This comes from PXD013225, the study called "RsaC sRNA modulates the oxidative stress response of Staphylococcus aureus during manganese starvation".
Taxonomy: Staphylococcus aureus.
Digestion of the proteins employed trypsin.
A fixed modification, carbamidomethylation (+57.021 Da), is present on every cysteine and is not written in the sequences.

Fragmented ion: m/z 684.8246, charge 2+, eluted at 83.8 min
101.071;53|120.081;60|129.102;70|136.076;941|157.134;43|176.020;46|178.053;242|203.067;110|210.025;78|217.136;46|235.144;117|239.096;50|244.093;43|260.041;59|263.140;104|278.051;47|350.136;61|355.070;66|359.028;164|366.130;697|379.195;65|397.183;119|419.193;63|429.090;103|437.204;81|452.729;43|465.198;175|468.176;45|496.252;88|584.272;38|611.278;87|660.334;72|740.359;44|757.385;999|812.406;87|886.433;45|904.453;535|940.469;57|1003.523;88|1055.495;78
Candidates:
  SDYVFPGNQVDK 0.90
Mods: none | Chemical formula: C61H89N15O21 | Precursor mass error: -0.8 ppm | Share of listed intensity explained: 76% | Protein: Putative formate dehydrogenase SAV2309 (SAV2309, Q931G2) | Position in protein: 973-984 | Taxon: Staphylococcus aureus
Fragment matches:
  660.334 y6
  757.385 y7
  379.195 y7++
  904.453 y8
  452.729 y8++
  1003.523 y9
  203.067 b2
  366.130 b3
  465.198 b4
  129.102 y1-H2O
  740.359 y7-NH3
  437.204 a4
  235.144 internal YV-CO
  263.140 internal YV
  397.183 internal PGNQ
  496.252 internal PGNQV
  611.278 internal PGNQVD
  101.071 imm Q
  120.081 imm F
  136.076 imm Y